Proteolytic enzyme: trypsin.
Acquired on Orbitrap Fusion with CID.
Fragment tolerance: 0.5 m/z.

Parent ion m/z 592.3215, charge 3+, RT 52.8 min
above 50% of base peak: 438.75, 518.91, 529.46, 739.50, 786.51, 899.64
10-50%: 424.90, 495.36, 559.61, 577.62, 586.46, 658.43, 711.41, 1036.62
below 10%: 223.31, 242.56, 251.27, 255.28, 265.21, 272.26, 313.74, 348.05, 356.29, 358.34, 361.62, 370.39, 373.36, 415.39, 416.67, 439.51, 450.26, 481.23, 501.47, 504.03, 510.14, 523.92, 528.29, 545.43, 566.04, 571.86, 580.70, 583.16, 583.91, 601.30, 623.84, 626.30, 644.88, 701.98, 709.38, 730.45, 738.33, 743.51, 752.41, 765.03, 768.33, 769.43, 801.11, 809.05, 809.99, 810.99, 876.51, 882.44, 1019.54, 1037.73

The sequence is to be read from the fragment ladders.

Precursor record: m/z 592.3215 | charge 3+ | neutral mass 1773.943 Da.

The y series is read from the C-terminus and starts from water plus a proton (19.018):
y2 272.26: +253.24 = a gap that could be P + R
y3 373.36: +101.10 = T
y5 601.30: +227.94 = a gap that could be D + L/I, or E + V, or M + P, or N + N
y6 658.43: +57.13 = G
y7 786.51: +128.08 = Q
y8 899.64: +113.13 = L/I
y9 1036.62: +136.98 = H
What remains between the final y ion and the whole peptide (MH+)? 738.33 = unidentified residues

b ladder, starting at 1.007 for a proton, read from the N-terminus:
b1 358.34: +357.33 = Q with the terminal +229.16
b2 415.39: +57.05 = G
b3 529.46: +114.07 = N
b5 739.50: +210.04 = a gap that could be L/I + P
b6 876.51: +137.01 = H

Partial sequence: (tmt)-QGN[210.04 Da]HLQG[227.94 Da]T[253.24 Da]. L = Leu or Ile.

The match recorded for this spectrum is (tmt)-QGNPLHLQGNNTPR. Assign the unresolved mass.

PL accounts for the 210.04 gap (calc. 210.137).
NN accounts for the 227.94 gap (calc. 228.086).
PR accounts for the 253.24 gap (calc. 253.154).
Total: 1773.944 Da calculated, 1773.943 Da from the precursor.

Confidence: 99%
Peak labels: 272.26 y2 +PR, 373.36 y3 +T, 601.30 y5 +NN, 658.43 y6 +G, 786.51 y7 +Q, 899.64 y8 +L, 450.26 y8(2+), 1036.62 y9 +H, 518.91 y9(2+), 623.84 y11(2+) +PL, 709.38 y13(2+) +GN, 358.34 b1 +(tmt)-Q, 415.39 b2 +G, 529.46 b3 +N, 313.74 b4(2+) +P, 739.50 b5 +L, 876.51 b6 +H, 438.75 b6(2+), 495.36 b7(2+) +L, 559.61 b8(2+) +Q, 701.98 b11(2+) +GNN, 752.41 b12(2+) +T, 801.11 b13(2+) +P, 255.28 y2-17, 356.29 y3-17, 769.43 y7-17, 1019.54 y9-17, 501.47 a3, 586.46 p-18(3+), 1037.73 y9+i